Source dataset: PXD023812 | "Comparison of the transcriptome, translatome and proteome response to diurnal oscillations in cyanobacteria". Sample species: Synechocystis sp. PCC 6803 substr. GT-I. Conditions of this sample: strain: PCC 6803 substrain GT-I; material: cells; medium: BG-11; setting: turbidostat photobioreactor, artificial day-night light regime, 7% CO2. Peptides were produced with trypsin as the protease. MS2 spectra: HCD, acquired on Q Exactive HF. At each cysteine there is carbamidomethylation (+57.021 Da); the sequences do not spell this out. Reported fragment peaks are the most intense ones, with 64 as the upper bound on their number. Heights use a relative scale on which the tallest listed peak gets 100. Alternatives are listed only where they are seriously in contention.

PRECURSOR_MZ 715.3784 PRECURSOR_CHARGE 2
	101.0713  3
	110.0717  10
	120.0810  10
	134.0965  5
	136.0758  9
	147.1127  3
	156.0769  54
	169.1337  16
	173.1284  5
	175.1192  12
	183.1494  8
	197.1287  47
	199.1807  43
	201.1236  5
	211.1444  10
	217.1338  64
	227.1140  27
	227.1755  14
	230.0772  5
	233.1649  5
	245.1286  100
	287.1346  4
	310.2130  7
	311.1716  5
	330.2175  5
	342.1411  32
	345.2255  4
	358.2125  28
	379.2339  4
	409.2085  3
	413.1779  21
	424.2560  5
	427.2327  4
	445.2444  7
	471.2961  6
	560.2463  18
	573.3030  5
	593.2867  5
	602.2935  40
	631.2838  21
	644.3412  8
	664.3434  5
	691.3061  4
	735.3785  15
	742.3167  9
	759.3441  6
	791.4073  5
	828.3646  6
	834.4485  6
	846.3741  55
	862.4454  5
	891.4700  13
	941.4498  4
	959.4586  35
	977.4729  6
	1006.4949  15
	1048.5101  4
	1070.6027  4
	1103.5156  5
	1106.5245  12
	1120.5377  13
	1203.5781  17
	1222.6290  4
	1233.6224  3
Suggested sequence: LLPFISQAFAN[+0.9840]AH, 0.99
Modified residues: deamidation on N11
Calculated mass: 1428.7402 Da
Precursor mass error: +1.5 ppm
Share of listed intensity explained: 74%
Stretches of unproven order: none
Peak annotations:
	101.0713  3 Imm-Q
	110.0717  10 Imm-H
	120.0810  10 Imm-F
	134.0965  5 ?
	136.0758  9 ?
	147.1127  3 ?
	156.0769  54 y(1)+
	169.1337  16 ?
	173.1284  5 internal-IS-CO
	175.1192  12 ?
	183.1494  8 internal-LP-CO
	197.1287  47 ?
	199.1807  43 a(2)+
	201.1236  5 internal-IS
	211.1444  10 internal-LP
	217.1338  64 internal-PF-CO
	227.1140  27 y(2)+
	227.1755  14 b(2)+
	230.0772  5 ?
	233.1649  5 ?
	245.1286  100 internal-PF
	287.1346  4 internal-SQA
	310.2130  7 ?
	311.1716  5 ?
	330.2175  5 ?
	342.1411  32 y(3)+
	345.2255  4 ?
	358.2125  28 internal-LPF
	379.2339  4 ?
	409.2085  3 ?
	413.1779  21 y(4)+
	424.2560  5 ?
	427.2327  4 ?
	445.2444  7 internal-PFIS
	471.2961  6 b(4)+
	560.2463  18 y(5)+
	573.3030  5 internal-PFISQ
	593.2867  5 y(11)-H2O++
	602.2935  40 y(11)++
	631.2838  21 y(6)+
	644.3412  8 internal-PFISQA
	664.3434  5 ?
	691.3061  4 ?
	735.3785  15 ?
	742.3167  9 y(7)-NH3+
	759.3441  6 y(7)+
	791.4073  5 ?
	828.3646  6 y(8)-H2O+
	834.4485  6 ?
	846.3741  55 y(8)+
	862.4454  5 ?
	891.4700  13 ?
	941.4498  4 y(9)-H2O+
	959.4586  35 y(9)+
	977.4729  6 ?
	1006.4949  15 ?
	1048.5101  4 ?
	1070.6027  4 b(10)-H2O+
	1103.5156  5 ?
	1106.5245  12 y(10)+
	1120.5377  13 ?
	1203.5781  17 y(11)+
	1222.6290  4 ?
	1233.6224  3 ?